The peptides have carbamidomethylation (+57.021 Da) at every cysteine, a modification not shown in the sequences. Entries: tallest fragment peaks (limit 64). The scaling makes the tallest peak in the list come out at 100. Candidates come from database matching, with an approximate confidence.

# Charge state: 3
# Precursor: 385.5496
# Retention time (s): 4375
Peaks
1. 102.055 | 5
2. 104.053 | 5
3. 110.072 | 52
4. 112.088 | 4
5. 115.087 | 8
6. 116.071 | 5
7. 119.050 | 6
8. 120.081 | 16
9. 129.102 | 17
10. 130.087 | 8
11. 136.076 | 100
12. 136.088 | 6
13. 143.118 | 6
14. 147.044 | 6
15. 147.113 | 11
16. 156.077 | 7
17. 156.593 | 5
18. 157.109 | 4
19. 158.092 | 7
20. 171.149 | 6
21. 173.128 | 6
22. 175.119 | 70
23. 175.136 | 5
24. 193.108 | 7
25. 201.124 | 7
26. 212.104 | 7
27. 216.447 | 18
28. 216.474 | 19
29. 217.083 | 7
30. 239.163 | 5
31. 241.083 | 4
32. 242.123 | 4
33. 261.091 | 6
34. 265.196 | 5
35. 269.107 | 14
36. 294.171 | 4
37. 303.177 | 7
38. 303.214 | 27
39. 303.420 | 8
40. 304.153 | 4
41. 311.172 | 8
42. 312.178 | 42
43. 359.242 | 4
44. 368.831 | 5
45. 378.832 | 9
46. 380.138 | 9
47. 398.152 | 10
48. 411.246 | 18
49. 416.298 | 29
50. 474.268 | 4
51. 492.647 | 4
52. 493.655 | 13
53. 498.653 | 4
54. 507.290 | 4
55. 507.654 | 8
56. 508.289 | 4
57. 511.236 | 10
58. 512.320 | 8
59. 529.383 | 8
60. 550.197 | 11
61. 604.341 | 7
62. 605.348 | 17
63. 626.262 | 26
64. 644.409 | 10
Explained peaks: {"175.119": "y1", "303.214": "y2", "416.298": "y3", "529.383": "y4", "265.196": "y4 2+", "644.409": "y5", "269.107": "b2", "398.152": "b3", "511.236": "b4", "626.262": "b5", "157.109": "y1-H2O", "158.092": "y1-NH3", "380.138": "b3-H2O", "102.055": "imm E", "104.053": "imm M", "110.072": "imm H", "112.088": "imm R-NH3"}
Ranked matches:
1. HMEIDIIKR | 99%
Modifications: none | Calculated monoisotopic mass: 1153.6278 Da | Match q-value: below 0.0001 | Measured neutral mass: 1153.627 Da | Order not fixed by the main ion series: H1-M2

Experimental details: Taxonomy: Homo sapiens. Sample details: material: brain tissue; clinical group: idiopathic Parkinson's disease. The digestion used trypsin. Instrument and fragmentation method: Q Exactive HF, HCD.